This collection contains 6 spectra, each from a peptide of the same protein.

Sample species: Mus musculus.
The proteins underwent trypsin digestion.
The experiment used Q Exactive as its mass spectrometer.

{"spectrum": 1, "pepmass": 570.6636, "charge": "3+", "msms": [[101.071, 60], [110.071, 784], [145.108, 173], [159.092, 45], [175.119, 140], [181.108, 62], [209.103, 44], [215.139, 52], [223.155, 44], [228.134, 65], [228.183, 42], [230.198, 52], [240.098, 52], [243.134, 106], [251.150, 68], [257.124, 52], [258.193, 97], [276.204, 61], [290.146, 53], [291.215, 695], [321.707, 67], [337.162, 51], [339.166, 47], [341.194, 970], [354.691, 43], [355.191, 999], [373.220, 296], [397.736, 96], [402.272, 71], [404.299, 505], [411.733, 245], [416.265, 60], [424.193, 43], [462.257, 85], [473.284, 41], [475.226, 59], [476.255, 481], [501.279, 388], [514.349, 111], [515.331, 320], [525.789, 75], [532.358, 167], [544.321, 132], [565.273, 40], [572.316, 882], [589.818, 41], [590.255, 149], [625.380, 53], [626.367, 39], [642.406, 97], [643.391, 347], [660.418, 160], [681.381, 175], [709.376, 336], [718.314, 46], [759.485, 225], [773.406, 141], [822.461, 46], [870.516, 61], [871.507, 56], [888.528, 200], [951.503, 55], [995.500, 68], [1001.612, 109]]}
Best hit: [+144.1021]-LN[+0.9840]QAHLEVQQLK[+144.1021]
Confidence: 99%
Peak assignments: 101.071 (imm(Q)); 110.071 (imm(H)); 145.108 (whole tag); 181.108 (internal AH-CO); 209.103 (internal AH); 215.139 (internal LE-CO); 223.155 (internal HL-CO); 228.134 (internal VQ); 230.198 (a1); 243.134 (internal LE); 251.150 (internal HL); 257.124 (internal QQ); 258.193 (b1); 291.215 (y1); 337.162 (internal QAH); 355.191 (b5++); 373.220 (b2); 404.299 (y2); 411.733 (b6++); 473.284 (a3); 476.255 (b7++); 501.279 (b3); 514.349 (y3-H2O); 515.331 (y3-NH3); 525.789 (b8++); 532.358 (y3); 544.321 (a4); 572.316 (b4); 589.818 (b9++); 642.406 (y4-H2O); 643.391 (y4-NH3); 660.418 (y4); 681.381 (a5); 709.376 (b5); 759.485 (y5); 822.461 (b6); 870.516 (y6-H2O); 871.507 (y6-NH3); 888.528 (y6); 951.503 (b7); 1001.612 (y7)

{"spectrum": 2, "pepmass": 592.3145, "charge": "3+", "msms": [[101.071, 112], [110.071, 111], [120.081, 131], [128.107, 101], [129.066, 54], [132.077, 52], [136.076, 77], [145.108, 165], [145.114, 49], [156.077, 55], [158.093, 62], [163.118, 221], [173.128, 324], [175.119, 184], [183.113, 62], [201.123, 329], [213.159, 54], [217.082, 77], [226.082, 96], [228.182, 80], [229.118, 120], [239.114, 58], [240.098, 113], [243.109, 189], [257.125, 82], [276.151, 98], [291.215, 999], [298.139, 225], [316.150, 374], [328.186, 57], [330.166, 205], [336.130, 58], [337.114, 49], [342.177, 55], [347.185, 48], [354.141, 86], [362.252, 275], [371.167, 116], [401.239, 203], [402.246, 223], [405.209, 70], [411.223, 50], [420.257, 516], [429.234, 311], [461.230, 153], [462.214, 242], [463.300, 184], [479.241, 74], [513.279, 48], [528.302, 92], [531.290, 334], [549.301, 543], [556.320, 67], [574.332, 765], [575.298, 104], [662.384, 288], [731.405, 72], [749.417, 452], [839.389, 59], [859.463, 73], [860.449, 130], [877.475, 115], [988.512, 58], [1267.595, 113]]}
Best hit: VTDLVNQQQSLEEK[+144.1021]
Confidence: 99%
Peak assignments: 101.071 (imm(Q)); 145.108 (whole tag); 173.128 (a2); 183.113 (b2-H2O); 201.123 (b2); 213.159 (internal LV); 217.082 (internal TD); 229.118 (internal DL); 243.109 (internal NQ); 257.125 (internal QQ); 291.215 (y1); 298.139 (b3-H2O); 316.150 (b3); 328.186 (internal DLV); 330.166 (internal TDL); 342.177 (internal VNQ); 371.167 (internal NQQ); 401.239 (a4); 402.246 (y2-H2O); 411.223 (b4-H2O); 420.257 (y2); 429.234 (b4); 528.302 (b5); 531.290 (y3-H2O); 549.301 (y3); 662.384 (y4); 731.405 (y5-H2O); 749.417 (y5); 859.463 (y6-H2O); 860.449 (y6-NH3); 877.475 (y6); 988.512 (y7-NH3)

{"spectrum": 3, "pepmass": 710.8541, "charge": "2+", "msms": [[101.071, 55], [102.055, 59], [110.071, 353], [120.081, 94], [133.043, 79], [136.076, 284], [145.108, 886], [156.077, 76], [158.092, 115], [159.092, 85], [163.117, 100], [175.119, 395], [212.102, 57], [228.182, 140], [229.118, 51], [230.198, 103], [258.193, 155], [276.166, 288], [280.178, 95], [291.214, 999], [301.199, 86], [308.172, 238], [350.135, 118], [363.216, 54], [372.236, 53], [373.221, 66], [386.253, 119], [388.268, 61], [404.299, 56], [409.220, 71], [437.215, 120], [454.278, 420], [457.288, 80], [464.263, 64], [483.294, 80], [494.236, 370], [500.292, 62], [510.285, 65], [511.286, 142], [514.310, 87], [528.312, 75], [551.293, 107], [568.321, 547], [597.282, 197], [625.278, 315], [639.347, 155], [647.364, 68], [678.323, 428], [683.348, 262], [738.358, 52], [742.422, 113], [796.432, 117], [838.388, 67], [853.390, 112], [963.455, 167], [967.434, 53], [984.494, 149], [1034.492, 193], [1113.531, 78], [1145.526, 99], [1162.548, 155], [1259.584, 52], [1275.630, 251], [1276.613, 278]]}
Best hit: [+144.1021]-YEGMIDNYK[+144.1021]
Confidence: 99%
Peak assignments: 102.055 (imm(E)); 136.076 (imm(Y)); 145.108 (whole tag); 229.118 (internal ID); 280.178 (a1); 291.214 (y1); 308.172 (b1); 409.220 (a2); 437.215 (b2); 454.278 (y2); 494.236 (b3); 551.293 (y3-NH3); 568.321 (y3); 597.282 (a4); 625.278 (b4); 683.348 (y4); 738.358 (b5); 796.432 (y5); 853.390 (b6); 967.434 (b7); 984.494 (y7); 1113.531 (y8)

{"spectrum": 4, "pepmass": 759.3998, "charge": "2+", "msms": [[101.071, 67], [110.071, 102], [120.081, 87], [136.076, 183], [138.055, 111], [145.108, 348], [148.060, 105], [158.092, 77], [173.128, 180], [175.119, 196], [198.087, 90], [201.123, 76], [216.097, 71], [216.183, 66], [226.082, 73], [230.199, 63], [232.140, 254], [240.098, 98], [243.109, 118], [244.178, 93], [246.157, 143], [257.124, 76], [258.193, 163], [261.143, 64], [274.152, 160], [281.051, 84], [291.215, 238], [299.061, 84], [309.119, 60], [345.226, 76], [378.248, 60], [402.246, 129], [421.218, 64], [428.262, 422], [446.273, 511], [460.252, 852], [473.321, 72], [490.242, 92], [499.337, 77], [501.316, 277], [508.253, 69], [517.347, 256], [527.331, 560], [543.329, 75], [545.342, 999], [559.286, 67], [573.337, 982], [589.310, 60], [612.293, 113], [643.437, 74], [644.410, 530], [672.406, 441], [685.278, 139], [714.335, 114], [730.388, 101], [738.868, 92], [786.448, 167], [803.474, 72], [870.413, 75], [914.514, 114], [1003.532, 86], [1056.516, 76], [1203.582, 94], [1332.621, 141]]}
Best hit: [+144.1021]-VTDLVNQQQSLE
Confidence: 99%
Peak assignments: 101.071 (imm(Q)); 145.108 (whole tag); 148.060 (y1); 216.183 (a1); 244.178 (b1); 261.143 (y2); 345.226 (b2); 460.252 (b3); 545.342 (a4); 573.337 (b4); 644.410 (a5); 672.406 (b5); 786.448 (b6); 914.514 (b7)

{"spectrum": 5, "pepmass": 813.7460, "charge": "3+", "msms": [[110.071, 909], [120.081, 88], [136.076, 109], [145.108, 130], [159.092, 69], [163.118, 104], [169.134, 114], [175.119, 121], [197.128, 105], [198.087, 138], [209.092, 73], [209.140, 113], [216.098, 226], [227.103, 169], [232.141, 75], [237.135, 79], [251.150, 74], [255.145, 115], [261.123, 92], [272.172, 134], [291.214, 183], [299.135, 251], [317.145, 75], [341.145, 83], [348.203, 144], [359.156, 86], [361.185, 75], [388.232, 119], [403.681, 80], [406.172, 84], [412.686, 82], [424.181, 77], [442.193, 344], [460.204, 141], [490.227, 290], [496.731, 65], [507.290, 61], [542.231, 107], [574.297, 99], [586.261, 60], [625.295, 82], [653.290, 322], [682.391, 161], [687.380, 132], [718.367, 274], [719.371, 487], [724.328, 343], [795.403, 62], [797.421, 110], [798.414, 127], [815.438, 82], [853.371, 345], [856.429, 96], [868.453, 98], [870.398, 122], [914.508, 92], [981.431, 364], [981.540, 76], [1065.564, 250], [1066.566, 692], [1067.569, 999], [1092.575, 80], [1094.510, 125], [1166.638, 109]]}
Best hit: [+144.1021]-SEEYAEQLHVQLADK[+144.1021]DLY
Confidence: 99%
Peak assignments: 110.071 (imm(H)); 136.076 (imm(Y)); 145.108 (whole tag); 232.141 (b1); 361.185 (b2); 490.227 (b3); 574.297 (internal ADK[+144.1021]D); 625.295 (a4); 653.290 (b4); 682.391 (y4); 724.328 (b5); 797.421 (y5); 853.371 (b6); 868.453 (y6); 981.431 (b7); 981.540 (y7); 1092.575 (y8-NH3); 1094.510 (b8)

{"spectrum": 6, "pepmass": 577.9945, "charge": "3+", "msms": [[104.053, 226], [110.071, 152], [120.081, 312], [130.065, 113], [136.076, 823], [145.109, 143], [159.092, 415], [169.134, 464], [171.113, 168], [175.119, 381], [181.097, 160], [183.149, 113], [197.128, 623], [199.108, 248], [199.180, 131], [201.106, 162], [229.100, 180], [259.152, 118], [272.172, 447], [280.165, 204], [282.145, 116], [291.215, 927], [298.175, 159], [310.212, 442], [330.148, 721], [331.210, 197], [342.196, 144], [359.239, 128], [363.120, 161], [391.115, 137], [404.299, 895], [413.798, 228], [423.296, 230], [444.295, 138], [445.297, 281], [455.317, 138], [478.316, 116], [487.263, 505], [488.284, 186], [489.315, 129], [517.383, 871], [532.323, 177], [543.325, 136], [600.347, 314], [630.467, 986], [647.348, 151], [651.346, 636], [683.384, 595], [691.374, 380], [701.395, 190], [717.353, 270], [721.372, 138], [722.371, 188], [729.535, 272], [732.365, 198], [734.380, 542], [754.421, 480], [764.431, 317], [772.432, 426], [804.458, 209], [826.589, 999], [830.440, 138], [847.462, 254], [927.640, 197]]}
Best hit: [+144.1021]-NIDLTAIISDLR[+0.9840]SR
Confidence: 90%
Peak assignments: 145.109 (whole tag); 175.119 (y1); 259.152 (b1); 487.263 (b3); 532.323 (y4); 600.347 (b4); 647.348 (y5); 683.384 (b5-H2O); 701.395 (b5); 717.353 (y6-NH3); 734.380 (y6); 754.421 (b6-H2O); 772.432 (b6); 830.440 (y7-NH3); 847.462 (y7)

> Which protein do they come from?
Outer dense fiber protein 2 (Odf2, A3KGV1).

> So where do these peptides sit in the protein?
SEEYAEQLHVQLADKDLY (416-433), VTDLVNQQQSLE (469-480), VTDLVNQQQSLEEK (469-482), LNQAHLEVQQLK (522-533), YEGMIDNYK (539-547), NIDLTAIISDLRSR (624-637).

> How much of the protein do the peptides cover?
Covered: 67 of 830 residues = 8%.